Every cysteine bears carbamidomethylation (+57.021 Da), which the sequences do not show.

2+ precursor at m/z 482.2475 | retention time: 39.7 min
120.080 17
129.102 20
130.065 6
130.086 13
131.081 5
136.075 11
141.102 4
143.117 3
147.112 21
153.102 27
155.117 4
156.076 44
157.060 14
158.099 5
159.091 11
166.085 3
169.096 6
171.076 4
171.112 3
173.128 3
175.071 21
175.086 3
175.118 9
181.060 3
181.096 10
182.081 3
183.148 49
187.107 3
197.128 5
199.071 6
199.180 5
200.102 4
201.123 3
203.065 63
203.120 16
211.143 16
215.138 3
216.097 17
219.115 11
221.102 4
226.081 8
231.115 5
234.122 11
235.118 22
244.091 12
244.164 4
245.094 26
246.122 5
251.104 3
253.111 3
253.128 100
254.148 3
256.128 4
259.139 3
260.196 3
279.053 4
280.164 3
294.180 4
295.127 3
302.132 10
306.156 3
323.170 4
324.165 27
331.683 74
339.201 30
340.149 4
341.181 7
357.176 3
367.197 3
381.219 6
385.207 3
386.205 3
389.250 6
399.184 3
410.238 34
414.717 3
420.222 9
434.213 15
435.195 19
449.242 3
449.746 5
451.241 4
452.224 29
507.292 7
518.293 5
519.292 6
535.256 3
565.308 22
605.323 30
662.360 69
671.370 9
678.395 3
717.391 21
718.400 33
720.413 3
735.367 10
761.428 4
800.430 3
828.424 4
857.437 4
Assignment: SDVPIQAPH (very strong)
Molecular formula: C42H66N12O14
Theoretical neutral mass: 962.4821 Da
Error: -1.8 ppm
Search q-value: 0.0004
Protein match: Titin (Ttn, A2ASS6)
Protein positions: 32710-32718
Taxon: Mus musculus
Neutral mass: 962.480 Da
Termini: one end was not made by the enzyme
Fragment ions: y1 (156.076); a2 (175.071); b2 (203.065); y2-18 (235.118); y2 (253.128); b3 (302.132); y3-18 (306.156); y6-17^2+ (323.170); y3 (324.165); y6^2+ (331.683); int PIQ (339.201); y7^2+ (381.219); b4 (399.184); int PIQA (410.238); y4-18 (434.213); y4-17 (435.195); y4 (452.224); int PIQAP (507.292); y5 (565.308); y6 (662.360); y7 (761.428)

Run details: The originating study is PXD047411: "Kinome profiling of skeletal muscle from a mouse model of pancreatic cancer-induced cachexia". Species of origin: Mus musculus. Sample details: strain: C57BL/6J; material: quadriceps muscle; extract: multiplexed kinase inhibitor bead enrichment. The protein sample was treated with trypsin for digestion. MS2 spectra: HCD, acquired on Q Exactive HF.